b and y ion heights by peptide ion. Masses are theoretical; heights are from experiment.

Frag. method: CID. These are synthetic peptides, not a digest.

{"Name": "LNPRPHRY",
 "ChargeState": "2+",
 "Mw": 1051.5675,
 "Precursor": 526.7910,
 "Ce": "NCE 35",
 "productMz": [182.081,228.134,241.148,325.187,338.182,364.701,413.228,436.254,470.249,481.288,572.294,578.341,715.400,825.448,871.501,939.491],
 "RelativeIntensity": [5.26,17.10,2.63,1.32,6.58,5.26,44.73,100.00,17.10,14.48,81.59,1.32,23.68,7.89,5.26,1.32],
 "annotation": ["y1","b2","b4++","b3","y2","y5++","y6++","b7++","y7++","b4","y4","b5","b6","y6","b7","y7"]}

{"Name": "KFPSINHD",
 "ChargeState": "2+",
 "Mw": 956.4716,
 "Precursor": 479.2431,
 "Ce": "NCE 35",
 "productMz": [230.631,271.104,276.171,287.173,341.661,344.195,373.223,385.147,412.724,415.196,460.255,498.231,573.340,585.263,682.315,687.382,829.384],
 "RelativeIntensity": [12.00,4.00,27.00,1.00,7.00,1.00,2.00,4.00,20.00,18.99,7.00,4.00,2.00,8.00,100.00,3.00,36.01],
 "annotation": ["b4++","y2","b2","b5++","y6++","b6++","b3","y3","b7++","y7++","b4","y4","b5","y5","y6","b6","y7"]}

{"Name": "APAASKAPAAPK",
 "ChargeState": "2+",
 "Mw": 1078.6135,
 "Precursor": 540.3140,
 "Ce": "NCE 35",
 "productMz": [169.097,240.134,244.166,311.171,315.203,385.232,386.240,398.203,418.735,420.751,456.269,467.261,483.293,504.795,526.298,554.330,597.336,682.425,694.388,765.425,769.457,836.462,840.494,911.531,1008.584],
 "RelativeIntensity": [9.00,23.00,46.00,16.00,7.00,4.00,1.00,11.00,1.00,17.00,35.01,6.00,32.01,100.00,24.00,46.00,18.01,26.00,3.00,10.00,54.98,87.01,32.01,31.01,1.00],
 "annotation": ["b2","b3","y2","b4","y3","y8++","y4","b5","b10++","y9++","y10++","b11++","y5","y11++","b6","y6","b7","y7","b8","b9","y8","b10","y9","y10","y11"]}

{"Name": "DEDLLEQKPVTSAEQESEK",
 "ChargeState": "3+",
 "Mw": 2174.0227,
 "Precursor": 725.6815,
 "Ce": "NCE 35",
 "productMz": [245.077,276.155,360.104,363.187,375.169,410.688,454.204,473.188,486.238,492.230,504.728,534.764,584.298,586.272,602.788,620.289,634.822,666.836,678.338,713.857,715.314,730.865,749.331,778.378,795.386,820.368,842.407,843.373,851.928,906.929,907.400,908.470,950.445,965.984,971.468,1008.448,1014.966,1030.505,1107.516,1167.589,1204.569,1268.637,1426.706],
 "RelativeIntensity": [5.00,2.00,18.01,6.00,2.00,3.00,5.00,20.00,4.00,6.00,15.00,5.00,12.00,39.99,43.99,17.00,9.00,41.99,8.00,47.00,29.00,1.00,41.99,16.00,100.00,22.00,15.00,24.00,93.99,7.00,32.01,29.00,5.00,47.00,14.00,23.00,9.00,2.00,2.00,11.00,14.00,4.00,1.00],
 "annotation": ["b2","y2","b3","y3","y6++","y7++","y8++","b4","b8++","y4","y9++","b9++","b10++","b5","y11++","y5","b11++","y12++","b12++","b13++","b6","y13++","y6","b14++","y14++","y7","b15++","b7","y15++","b16++","y8","y16++","b17++","y17++","b8","y9","b18++","y18++","y10","b10","y11","b11","b13"]}

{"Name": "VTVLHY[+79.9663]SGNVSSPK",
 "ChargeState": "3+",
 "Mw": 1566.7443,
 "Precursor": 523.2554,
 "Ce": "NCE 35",
 "productMz": [201.123,244.166,316.174,331.198,413.276,418.230,440.702,469.213,509.716,517.298,575.768,578.245,619.284,631.341,634.787,684.321,688.362,734.845,937.418,1018.424,1051.461],
 "RelativeIntensity": [14.00,2.00,2.00,3.00,1.00,24.00,4.00,3.00,3.00,39.99,16.00,9.00,2.00,4.00,35.01,100.00,4.00,50.98,1.00,2.00,2.00],
 "annotation": ["b2","y2","y6++","y3","b4","y4","b7++","b8++","y9++","y5","b10++","y10++","b11++","y6","y11++","y12++","y7","y13++","b8","y9","b9"]}

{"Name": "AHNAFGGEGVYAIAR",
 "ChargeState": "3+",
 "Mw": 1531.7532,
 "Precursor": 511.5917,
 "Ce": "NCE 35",
 "productMz": [175.119,246.156,297.174,346.708,359.240,375.219,392.672,394.183,421.183,430.277,468.251,470.717,496.762,541.252,552.249,587.767,593.341,598.273,644.309,679.828,692.409,749.430,784.337,841.359,940.427],
 "RelativeIntensity": [2.00,8.00,23.00,2.00,22.00,6.00,5.00,2.00,8.00,29.00,1.00,100.00,10.00,2.00,25.00,17.00,87.01,2.00,17.00,6.00,3.00,8.00,5.00,9.00,14.00],
 "annotation": ["y1","y2","y5++","y6++","y3","y7++","b8++","b4","b9++","y4","y9++","b10++","y10++","b5","b11++","b12++","y5","b6","b13++","b14++","y6","y7","b8","b9","b10"]}

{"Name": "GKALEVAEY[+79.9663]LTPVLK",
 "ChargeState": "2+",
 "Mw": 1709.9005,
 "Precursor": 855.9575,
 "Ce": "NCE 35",
 "productMz": [260.197,359.265,370.245,456.318,457.243,499.287,521.236,521.765,557.366,577.778,598.356,628.302,669.393,670.450,671.339,676.828,726.363,727.881,763.399,782.905,798.436,827.447,913.479,1041.465,1042.522,1113.559,1154.549,1212.628,1255.597,1341.670,1352.650,1451.718,1454.754,1525.791,1564.802],
 "RelativeIntensity": [5.00,4.00,10.00,60.01,10.00,14.00,3.00,4.00,23.00,12.00,31.01,8.00,17.00,16.00,7.00,9.00,5.00,14.00,12.00,54.00,33.01,75.98,17.00,13.00,25.00,100.00,24.00,45.00,54.98,15.00,3.00,14.00,10.00,11.00,13.00],
 "annotation": ["y2","y3","b4","y4","y7++","b5","b9++","y8++","y5","b10++","b6","b11++","b7","y6","y11++","b12++","b13++","y12++","y13++","b14++","b8","y14++","y7","b9","y8","y9","b10","y10","b11","y11","b12","b13","y12","y13","b14"]}

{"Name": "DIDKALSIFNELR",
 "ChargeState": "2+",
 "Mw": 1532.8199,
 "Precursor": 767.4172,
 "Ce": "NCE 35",
 "productMz": [229.118,288.203,328.684,344.145,372.200,396.224,417.246,428.742,472.240,496.282,502.277,531.289,543.277,559.298,595.848,623.819,653.362,656.361,678.357,680.361,709.904,743.393,791.441,856.477,878.473,991.557,1003.546,1117.589,1190.689,1246.631,1305.716,1359.715],
 "RelativeIntensity": [3.00,47.00,3.00,3.00,3.00,2.00,35.01,22.00,4.00,2.00,2.00,4.00,7.00,2.00,66.99,8.00,100.00,7.00,18.99,6.00,72.02,11.00,3.00,2.00,45.00,4.00,6.00,26.00,5.00,20.00,7.00,14.00],
 "annotation": ["b2","y2","b6++","b3","b7++","y6++","y3","b8++","b4","y8++","b9++","y4","b5","b10++","y10++","b11++","y11++","b6","y5","b12++","y12++","b7","y6","b8","y7","y8","b9","b10","y10","b11","y11","b12"]}